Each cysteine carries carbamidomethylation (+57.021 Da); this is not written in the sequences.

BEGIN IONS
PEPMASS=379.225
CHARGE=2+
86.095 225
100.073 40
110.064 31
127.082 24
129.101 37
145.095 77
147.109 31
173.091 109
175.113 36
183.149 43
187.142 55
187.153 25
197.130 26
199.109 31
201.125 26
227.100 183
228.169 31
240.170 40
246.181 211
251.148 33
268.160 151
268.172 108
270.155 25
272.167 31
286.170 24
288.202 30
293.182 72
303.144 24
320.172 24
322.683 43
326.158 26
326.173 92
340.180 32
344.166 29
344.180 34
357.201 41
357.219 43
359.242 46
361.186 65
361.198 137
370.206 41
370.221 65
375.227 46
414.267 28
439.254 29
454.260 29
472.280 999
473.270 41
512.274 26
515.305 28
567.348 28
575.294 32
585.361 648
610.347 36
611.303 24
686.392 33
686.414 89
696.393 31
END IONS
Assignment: ATIPEVK (98%)
PTMs: none
Chemical formula: C34H60N8O11
Intensity explained: 64%
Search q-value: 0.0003
Observed mass: 756.435 Da
Order taken from the database: V6-K7
Identified fragments: 472.280 is y4; 585.361 is y5; 86.095 is L/I immonium; 246.181 is y2; 268.160 is b3-H2O; 173.091 is b2; 326.173 is internal-PEV; 686.414 is y6; 145.095 is a2; 293.182 is y5(2+); 370.221 is prec-H2O(2+); 375.227 is y3; 357.219 is y3-H2O; 228.169 is y2-H2O; 454.260 is y4-H2O; 439.254 is internal-IPEV; 567.348 is y5-H2O; 512.274 is b5

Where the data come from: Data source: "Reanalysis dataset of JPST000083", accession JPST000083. organism=Homo sapiens. Deep proteome profiling of a human induced pluripotent stem cell line by single-shot LC-MS/MS on a two-meter monolithic silica C18 capillary column without prefractionation. there are no experimental groups. Sample details: strain: 414C2 induced pluripotent stem cell line; material: cells. Cleavage enzyme: trypsin. Data were collected on TripleTOF 5600.